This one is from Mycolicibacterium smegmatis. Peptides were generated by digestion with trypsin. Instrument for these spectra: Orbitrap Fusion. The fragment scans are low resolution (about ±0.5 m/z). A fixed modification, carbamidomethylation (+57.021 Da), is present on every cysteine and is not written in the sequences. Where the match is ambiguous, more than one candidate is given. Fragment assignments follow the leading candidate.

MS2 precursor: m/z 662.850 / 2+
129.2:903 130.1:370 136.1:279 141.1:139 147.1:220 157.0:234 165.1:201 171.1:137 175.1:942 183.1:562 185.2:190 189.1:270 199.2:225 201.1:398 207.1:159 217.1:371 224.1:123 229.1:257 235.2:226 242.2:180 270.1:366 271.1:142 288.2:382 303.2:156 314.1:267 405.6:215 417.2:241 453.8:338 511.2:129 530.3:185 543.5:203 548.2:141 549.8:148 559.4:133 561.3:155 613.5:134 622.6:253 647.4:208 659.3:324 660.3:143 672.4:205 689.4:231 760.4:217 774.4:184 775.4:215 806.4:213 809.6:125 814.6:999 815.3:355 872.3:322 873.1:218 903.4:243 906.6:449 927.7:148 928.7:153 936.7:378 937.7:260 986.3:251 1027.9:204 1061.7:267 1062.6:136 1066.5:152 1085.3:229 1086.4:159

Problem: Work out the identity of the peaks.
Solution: 147.1 = y1 | 559.4 = y5 | 672.4 = y6 | 809.6 = y7 | 405.6 = y7^2+ | 906.6 = y8 | 453.8 = y8^2+ | 217.1 = b2 | 288.2 = b3 | 129.2 = y1-H2O | 242.2 = y2-H2O | 199.2 = b2-H2O | 270.1 = b3-H2O | 189.1 = a2

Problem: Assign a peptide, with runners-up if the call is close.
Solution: ESAMPHLAEVIK (very strong)

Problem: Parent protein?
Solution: Oxidoreductase (MSMEI_2458, I7G6S5), residues 305 to 316 (not unique: other genes encoding it, 1).

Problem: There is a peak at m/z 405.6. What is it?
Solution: Ion y7^2+ is the peak at m/z 405.6: the last 7 residues (HLAEVIK), charge 2+.

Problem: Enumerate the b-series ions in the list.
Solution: b2 and b3.

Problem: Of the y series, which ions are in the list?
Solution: y1, y5, y6, y7 and y8.